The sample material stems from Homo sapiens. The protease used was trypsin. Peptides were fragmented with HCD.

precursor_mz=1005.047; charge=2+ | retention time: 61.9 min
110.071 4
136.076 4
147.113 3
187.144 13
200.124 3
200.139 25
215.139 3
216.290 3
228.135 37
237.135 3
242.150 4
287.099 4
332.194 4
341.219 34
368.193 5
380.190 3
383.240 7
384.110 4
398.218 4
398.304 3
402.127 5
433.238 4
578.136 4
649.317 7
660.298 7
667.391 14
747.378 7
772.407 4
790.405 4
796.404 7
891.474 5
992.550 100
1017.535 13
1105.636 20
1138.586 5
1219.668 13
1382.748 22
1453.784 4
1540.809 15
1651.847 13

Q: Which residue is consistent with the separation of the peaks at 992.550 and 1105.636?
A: The spacing of 113.086 matches leucine or isoleucine (L/I), whose residue mass is 113.084.

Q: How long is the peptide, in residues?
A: A total of 18 residues.

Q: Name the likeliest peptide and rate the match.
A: NLIQSAYNLPVEGNIHVK (99%)

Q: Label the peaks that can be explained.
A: 147.113: y1, 383.240: y3, 667.391: y6, 992.550: y9, 1105.636: y10, 1219.668: y11, 1382.748: y12, 1453.784: y13, 1540.809: y14, 891.474: y16++, 228.135: b2, 341.219: b3, 790.405: b7, 1017.535: b9, 1651.847: y15-NH3, 772.407: b7-H2O, 200.139: a2, 237.135: int(HV), 242.150: int(IQ), 110.071: imm H, 136.076: imm Y

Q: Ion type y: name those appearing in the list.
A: y1, y3, y6, y9, y10, y11, y12, y13, y14 and y16.

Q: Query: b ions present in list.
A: b2, b3, b7 and b9.